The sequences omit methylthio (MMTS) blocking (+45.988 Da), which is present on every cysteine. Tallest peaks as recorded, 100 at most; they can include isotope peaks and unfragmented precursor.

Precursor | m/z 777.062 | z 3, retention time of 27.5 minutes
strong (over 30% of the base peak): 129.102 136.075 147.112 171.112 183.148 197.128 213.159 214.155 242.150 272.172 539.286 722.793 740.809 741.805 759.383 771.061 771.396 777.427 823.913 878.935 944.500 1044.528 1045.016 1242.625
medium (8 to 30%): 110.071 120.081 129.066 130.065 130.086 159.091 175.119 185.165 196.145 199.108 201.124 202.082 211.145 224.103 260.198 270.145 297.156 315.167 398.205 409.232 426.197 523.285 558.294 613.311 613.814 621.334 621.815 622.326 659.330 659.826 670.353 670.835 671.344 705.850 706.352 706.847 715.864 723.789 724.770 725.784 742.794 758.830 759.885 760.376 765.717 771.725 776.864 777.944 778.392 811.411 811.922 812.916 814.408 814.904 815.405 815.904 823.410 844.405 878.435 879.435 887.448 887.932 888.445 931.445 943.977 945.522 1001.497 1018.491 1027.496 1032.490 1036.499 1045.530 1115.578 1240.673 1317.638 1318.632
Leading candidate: QISNLQQSISDAEQRGENALK - confident
Elemental formula: C95H161N31O37
Intensity explained: 41%
Source protein: Keratin, type II cytoskeletal 1 (KRT1, P04264)
Position in protein: 418-438
Protein's organism: Homo sapiens
Observed mass: 2328.164 Da
Order not fixed by the main ion series: Q1-I2, S3-N4, S10-D11, E13-G16, E17-A19
Marked peaks:
mz,ion
129.10,y1-H2O
130.09,y1-NH3
147.11,y1
214.16,a2
242.15,b2
260.20,y2
297.16,int(ISN-H2O)
315.17,int(ISN)
426.20,b4-NH3
539.29,b5-NH3
558.29,y10++
659.33,y12++
659.83,y12++ M+1
706.85,y13-H2O++
715.86,y13++
759.38,y14++
759.89,y14++ M+1
771.06,parent-H2O+++
771.40,parent-H2O+++ M+1
771.73,parent-H2O+++ M+2
814.41,y15-H2O++
814.90,y15-NH3++
815.41,y15-NH3++ M+1
815.90,y15-NH3++ M+2
823.41,y15++
823.91,y15++ M+1
878.44,b16++
878.94,y16-NH3++
879.44,y16-NH3++ M+1
887.45,y16++
943.98,y17++
1027.50,y9-NH3
1044.53,y9
1045.53,y9 M+1
1115.58,y10
1317.64,y12
1318.63,y12 M+1

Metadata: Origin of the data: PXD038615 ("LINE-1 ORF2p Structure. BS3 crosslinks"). Species of origin: Homo sapiens. Sample details: material: purified full-length ORF2p protein; treatment: BS3 cross-linker. Proteins were subjected to digestion with trypsin. Acquired on Orbitrap Exploris 480 with HCD.